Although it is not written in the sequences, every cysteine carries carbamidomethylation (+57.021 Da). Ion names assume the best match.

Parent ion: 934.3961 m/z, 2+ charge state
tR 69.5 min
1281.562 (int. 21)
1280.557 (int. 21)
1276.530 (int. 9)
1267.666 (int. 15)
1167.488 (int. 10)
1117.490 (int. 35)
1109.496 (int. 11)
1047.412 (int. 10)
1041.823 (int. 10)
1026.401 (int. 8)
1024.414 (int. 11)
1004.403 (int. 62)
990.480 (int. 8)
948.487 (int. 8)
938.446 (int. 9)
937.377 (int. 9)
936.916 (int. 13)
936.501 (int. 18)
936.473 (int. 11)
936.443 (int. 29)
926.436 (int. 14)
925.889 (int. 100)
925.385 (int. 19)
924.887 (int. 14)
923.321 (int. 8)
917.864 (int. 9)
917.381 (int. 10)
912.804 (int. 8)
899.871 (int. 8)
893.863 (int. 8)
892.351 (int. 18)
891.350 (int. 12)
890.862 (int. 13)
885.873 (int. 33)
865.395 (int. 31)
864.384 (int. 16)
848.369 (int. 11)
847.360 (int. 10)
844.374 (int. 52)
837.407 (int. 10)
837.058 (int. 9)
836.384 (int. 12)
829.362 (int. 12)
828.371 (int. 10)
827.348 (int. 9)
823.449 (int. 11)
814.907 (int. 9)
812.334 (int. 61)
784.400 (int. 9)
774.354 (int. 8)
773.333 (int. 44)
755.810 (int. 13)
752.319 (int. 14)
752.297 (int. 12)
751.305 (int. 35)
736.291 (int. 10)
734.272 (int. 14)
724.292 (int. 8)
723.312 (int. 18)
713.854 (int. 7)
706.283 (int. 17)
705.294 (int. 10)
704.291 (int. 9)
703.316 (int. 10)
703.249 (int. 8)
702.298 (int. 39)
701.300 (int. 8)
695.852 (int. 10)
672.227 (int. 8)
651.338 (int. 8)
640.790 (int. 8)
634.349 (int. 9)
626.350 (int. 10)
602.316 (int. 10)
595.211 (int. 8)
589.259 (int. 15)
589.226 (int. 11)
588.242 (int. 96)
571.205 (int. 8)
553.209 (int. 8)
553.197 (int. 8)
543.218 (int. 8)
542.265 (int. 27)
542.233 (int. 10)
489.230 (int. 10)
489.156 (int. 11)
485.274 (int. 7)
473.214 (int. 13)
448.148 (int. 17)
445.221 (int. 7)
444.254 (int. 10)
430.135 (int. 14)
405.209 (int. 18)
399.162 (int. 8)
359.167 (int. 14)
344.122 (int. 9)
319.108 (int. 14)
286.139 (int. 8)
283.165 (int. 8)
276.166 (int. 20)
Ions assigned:
y2 +TR: 276.166
y3 +E: 405.209
y4 +H: 542.265
y5 +C: 702.298
y6 +A: 773.333
y7 +A: 844.374
y8 +C: 1004.403
y9 +L: 1117.490
y10 +Y: 1280.557
y10^2+: 640.790
y13^2+ +NND: 812.334
y14^2+ +F: 885.873
b3 +PFN: 359.167
b4 +N: 473.214
b5 +D: 588.242
b6 +Y: 751.305
b7 +L: 864.384
b8 +C: 1024.414
y7-17: 827.348
b5-17: 571.205
b6-17: 734.272
b7-17: 847.360
a4: 445.221
a6: 723.312
prec-18^2+: 925.385
prec-17^2+: 925.889
int. NND: 344.122
b7-17 13C: 848.369
y10 13C: 1281.562
Peptide: PFNNDYLCAACHETR, probability 99%
Mods: only the fixed ones; Theoretical neutral mass: 1866.7778 Da; Precursor error: -0.1 ppm; Observed mass: 1866.778 Da

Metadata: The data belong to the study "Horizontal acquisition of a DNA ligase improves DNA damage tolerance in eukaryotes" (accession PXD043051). Taxon: Adineta vaga. Sample conditions: material: whole animal soluble protein extract. Peptides were generated by digestion with trypsin. The mass spectrometer used for acquisition was timsTOF Pro.